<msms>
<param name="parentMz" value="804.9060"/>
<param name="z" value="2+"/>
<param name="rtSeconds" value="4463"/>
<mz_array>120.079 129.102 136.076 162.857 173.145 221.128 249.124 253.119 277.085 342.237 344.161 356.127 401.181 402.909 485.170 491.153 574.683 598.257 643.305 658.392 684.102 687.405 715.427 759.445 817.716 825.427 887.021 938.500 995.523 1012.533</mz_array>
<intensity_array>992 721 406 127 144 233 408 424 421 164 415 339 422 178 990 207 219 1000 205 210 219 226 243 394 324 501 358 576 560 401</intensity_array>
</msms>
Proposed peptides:
  [Gln->pyro-Glu]-QPM[Oxidation]EIKVLGPYTFS (0.99)
Formula: C75H113N15O22S | Precursor error: +4.3 ppm | Matched intensity: 57% | Backbone bonds with an ion: 7 of 13 | Protein match: Ubiquitin-like modifier-activating enzyme 1 (UBA1, P22314) | Protein positions: 263-276 | Taxon: Homo sapiens
Peak assignments: imm. F at 120.079, imm. Y at 136.076, TF-CO internal at 221.128, TF internal at 249.124, y2 at 253.119, M[Oxidation]E internal at 277.085, b3 at 356.127, b4 at 485.170, b5 at 598.257, b7 at 825.427, b8 at 938.500, b9 at 995.523

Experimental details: Species sampled: Homo sapiens. Conditions of this sample: strain: C1R.B*07:02; material: B-lymphoblastoid cells; genotype: transfected with HLA-B*07:02; treatment: uninfected; extract: HLA class I peptides immunopurified with W6/32 antibody; fraction: pool 6. These peptides were analyzed without prior protease digestion. Which instrument? Q Exactive.